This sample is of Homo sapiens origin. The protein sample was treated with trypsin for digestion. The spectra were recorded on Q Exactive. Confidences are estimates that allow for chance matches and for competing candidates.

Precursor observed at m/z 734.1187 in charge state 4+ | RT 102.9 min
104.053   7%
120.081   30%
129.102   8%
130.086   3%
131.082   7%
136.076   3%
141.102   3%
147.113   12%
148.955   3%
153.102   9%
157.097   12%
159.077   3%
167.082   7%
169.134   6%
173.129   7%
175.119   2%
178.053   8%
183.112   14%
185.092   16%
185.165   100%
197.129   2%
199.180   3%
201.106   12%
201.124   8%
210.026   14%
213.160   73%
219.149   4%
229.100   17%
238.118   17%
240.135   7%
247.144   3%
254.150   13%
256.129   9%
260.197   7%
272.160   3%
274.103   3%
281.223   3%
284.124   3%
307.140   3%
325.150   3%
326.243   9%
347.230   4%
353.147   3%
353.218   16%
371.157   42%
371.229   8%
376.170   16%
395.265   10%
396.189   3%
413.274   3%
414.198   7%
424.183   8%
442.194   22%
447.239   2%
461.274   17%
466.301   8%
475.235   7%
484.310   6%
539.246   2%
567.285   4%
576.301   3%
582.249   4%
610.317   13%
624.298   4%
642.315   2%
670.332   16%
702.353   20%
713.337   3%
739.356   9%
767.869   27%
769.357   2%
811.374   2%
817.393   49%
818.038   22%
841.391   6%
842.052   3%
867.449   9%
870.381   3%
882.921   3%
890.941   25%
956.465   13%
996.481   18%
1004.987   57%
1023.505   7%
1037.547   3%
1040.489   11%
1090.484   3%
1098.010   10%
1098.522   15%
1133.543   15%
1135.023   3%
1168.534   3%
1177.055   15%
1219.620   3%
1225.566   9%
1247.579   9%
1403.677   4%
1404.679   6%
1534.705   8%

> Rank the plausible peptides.
VIISAPSADAPMFVMGVNHEKYDNSLK - 99%

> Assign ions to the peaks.
immonium M = 104.053, immonium F = 120.081, y1-H2O = 129.102, y1-NH3 = 130.086, internal SA-CO = 131.082, immonium Y = 136.076, y1 = 147.113, internal GV = 157.097, internal SA = 159.077, internal PS-H2O = 167.082, internal IS-CO = 173.129, internal IS-H2O = 183.112, internal PS = 185.092, a2 = 185.165, internal PM-CO = 201.106, internal IS = 201.124, b2 = 213.160, internal FV-CO = 219.149, internal PM = 229.100, internal SAP-H2O = 238.118, internal FV = 247.144, internal ISA-H2O = 254.150, internal SAP = 256.129, y2 = 260.197, internal ISA = 272.160, internal SAD = 274.103, internal DAP = 284.124, b3 = 326.243, y3 = 347.230, internal PSAD = 371.157, internal PMF = 376.170, b4-H2O = 395.265, b4 = 413.274, internal PSADA = 442.194, y4 = 461.274, b5-H2O = 466.301, internal PMFV = 475.235, b5 = 484.310, internal PSADAP = 539.246, y9^2 = 567.285, y5 = 576.301, y10^2 = 624.298, y17^3 = 670.332, y12^2 = 702.353, y6 = 739.356, y13^2 = 767.869, y14^2 = 817.393, y7 = 867.449, y15^2 = 890.941, y16^2 = 956.465, y8 = 996.481, y17^2 = 1004.987, y18^2 = 1040.489, y19^2 = 1098.010, y9 = 1133.543, y21-NH3^2 = 1168.534, y21^2 = 1177.055, y22^2 = 1225.566, y10 = 1247.579, y12 = 1403.677, y12+i = 1404.679, y13 = 1534.705

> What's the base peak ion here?
The m/z 185.165 peak is a2, meaning the first 2 residues (VI), charge 1+, minus CO.

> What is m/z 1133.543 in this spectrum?
The peak at m/z 1133.543 is y9: the last 9 residues (HEKYDNSLK), charge 1+.